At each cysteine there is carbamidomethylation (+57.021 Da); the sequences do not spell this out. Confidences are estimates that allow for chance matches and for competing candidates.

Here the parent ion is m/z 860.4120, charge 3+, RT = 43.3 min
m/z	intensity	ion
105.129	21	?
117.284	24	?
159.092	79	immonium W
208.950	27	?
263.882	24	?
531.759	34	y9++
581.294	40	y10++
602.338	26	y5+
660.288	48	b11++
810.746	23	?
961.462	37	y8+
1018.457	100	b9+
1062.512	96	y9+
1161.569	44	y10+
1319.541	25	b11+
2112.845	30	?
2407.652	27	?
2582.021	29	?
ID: RPDFSETGQWDVVTETEGKQNR (prob. 90%)
Mods: none; Matched intensity: 72%; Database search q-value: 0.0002; Source protein: Dimethylaniline monooxygenase [N-oxide-forming] 4 (FMO4, P31512)

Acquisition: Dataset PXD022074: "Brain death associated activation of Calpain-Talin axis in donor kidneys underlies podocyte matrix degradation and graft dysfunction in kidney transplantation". The sample comes from Homo sapiens. Sample details: run type: fraction series; material: kidney cortex biopsy, pooled; fraction: gel slice 12. Digest: trypsin. The spectra were recorded on Q Exactive HF.